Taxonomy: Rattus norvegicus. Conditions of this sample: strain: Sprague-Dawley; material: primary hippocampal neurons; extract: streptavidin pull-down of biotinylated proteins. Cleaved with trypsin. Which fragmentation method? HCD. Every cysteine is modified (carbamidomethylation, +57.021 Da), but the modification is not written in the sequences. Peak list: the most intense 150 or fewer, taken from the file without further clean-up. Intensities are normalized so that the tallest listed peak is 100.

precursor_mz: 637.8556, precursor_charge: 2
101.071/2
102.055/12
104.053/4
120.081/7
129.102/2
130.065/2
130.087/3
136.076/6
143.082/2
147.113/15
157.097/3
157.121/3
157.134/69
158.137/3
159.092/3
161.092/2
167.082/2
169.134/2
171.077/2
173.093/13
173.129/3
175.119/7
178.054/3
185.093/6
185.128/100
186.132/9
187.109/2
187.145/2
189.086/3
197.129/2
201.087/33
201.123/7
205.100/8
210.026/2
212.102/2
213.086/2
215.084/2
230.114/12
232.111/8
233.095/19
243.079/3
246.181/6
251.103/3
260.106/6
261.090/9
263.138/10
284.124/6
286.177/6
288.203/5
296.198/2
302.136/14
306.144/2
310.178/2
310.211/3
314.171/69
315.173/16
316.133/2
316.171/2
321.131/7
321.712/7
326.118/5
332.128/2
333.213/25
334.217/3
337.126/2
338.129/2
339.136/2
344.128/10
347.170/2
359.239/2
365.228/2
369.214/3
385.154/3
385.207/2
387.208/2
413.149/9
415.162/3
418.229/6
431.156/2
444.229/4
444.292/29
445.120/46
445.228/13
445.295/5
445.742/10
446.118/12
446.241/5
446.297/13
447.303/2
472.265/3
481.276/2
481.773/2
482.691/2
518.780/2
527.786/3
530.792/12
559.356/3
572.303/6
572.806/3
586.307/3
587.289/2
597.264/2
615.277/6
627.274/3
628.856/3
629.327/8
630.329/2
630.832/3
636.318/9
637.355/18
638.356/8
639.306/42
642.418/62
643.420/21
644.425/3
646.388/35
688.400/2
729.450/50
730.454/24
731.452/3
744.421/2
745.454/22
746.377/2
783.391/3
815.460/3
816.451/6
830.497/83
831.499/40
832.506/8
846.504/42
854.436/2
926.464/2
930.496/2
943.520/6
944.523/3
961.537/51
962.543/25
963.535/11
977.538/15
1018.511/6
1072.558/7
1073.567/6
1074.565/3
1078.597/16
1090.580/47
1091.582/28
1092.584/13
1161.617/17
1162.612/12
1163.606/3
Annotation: 147.113 = y1 | 246.181 = y2 | 333.213 = y3 | 446.297 = y4 | 642.418 = y6 | 321.712 = y6++ | 729.450 = y7 | 365.228 = y7++ | 830.497 = y8 | 961.537 = y9 | 481.276 = y9++ | 1090.580 = y10 | 1161.617 = y11 | 185.128 = b2 | 314.171 = b3 | 129.102 = y1-H2O | 130.087 = y1-NH3 | 943.520 = y9-H2O | 472.265 = y9-H2O++ | 572.303 = y11-H2O++ | 615.277 = b6-H2O | 157.134 = a2 | 286.177 = a3 | 628.856 = prec-H2O++ | 157.097 = internal SP-CO | 161.092 = internal TS-CO | 167.082 = internal SP-H2O | 169.134 = internal PV-CO | 171.077 = internal TS-H2O | 173.093 = internal AE-CO | 173.129 = internal IS-CO | 185.093 = internal SP | 187.109 = internal SV | 189.086 = internal TS | 197.129 = internal PV | 201.087 = internal AE | 201.123 = internal IS | 205.100 = internal MT-CO | 215.084 = internal MT-H2O | 233.095 = internal MT | 243.079 = internal EM-H2O | 261.090 = internal EM | 310.211 = internal PVI | 332.128 = internal AEM | 385.207 = internal TSPV | 102.055 = immonium E | 104.053 = immonium M | 158.137 = a2 isotope | 186.132 = b2 isotope | 315.173 = b3 isotope | 334.217 = y3 isotope | 447.303 = y4 isotope | 481.773 = y9++ isotope | 572.806 = y11-H2O++ isotope | 643.420 = y6 isotope | 644.425 = y6 2nd isotope | 730.454 = y7 isotope | 731.452 = y7 2nd isotope | 831.499 = y8 isotope | 832.506 = y8 2nd isotope | 944.523 = y9-H2O isotope | 962.543 = y9 isotope | 1091.582 = y10 isotope | 1092.584 = y10 2nd isotope | 1162.612 = y11 isotope | 1163.606 = y11 2nd isotope
Ranked matches:
1. LAEMTSPVISVK (99%)
PTMs: none
Chemical formula: C56H99N13O18S
Calculated monoisotopic mass: 1273.6952 Da
Cleavages seen: 10 of 11
From protein: Coxsackievirus and adenovirus receptor homolog (Cxadr, Q9R066)
Species: Rattus norvegicus
Termini: one end was not made by the enzyme
Residues the ladder does not order: P7-V8